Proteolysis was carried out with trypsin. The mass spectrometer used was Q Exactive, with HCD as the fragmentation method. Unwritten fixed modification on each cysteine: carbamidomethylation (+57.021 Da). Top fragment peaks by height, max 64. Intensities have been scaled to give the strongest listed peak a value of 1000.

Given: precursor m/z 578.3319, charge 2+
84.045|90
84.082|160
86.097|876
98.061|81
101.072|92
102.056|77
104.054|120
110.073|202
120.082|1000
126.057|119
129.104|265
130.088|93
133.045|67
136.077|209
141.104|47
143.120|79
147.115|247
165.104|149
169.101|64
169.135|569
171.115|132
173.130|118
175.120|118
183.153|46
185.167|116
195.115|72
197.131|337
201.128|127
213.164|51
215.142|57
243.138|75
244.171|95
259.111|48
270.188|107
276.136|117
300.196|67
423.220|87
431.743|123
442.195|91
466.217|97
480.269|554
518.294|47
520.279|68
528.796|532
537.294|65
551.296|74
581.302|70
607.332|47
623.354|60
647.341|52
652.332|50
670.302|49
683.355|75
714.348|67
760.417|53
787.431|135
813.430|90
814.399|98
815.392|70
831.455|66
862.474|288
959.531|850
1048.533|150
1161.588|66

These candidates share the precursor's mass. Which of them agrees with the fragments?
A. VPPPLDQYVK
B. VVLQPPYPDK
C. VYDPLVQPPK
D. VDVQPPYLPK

VPPPLDQYVK, labeled A. Ion types: b and y; matched: 8 for A, 2 for B, 2 for C and 2 for D.

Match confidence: very high, 99%
Labelled peaks: y1 at 147.115, y5 at 652.332, y7 at 862.474, y7 2+ at 431.743, y8 at 959.531, y8 2+ at 480.269, y9 2+ at 528.796, b2 at 197.131, y1-H2O at 129.104, y1-NH3 at 130.088, y4-NH3 at 520.279, a2 at 169.135, internal PP at 195.115, imm. Q-NH3 at 84.045, imm. K-NH3 at 84.082, imm. L/I at 86.097, imm. Q at 101.072, imm. Y at 136.077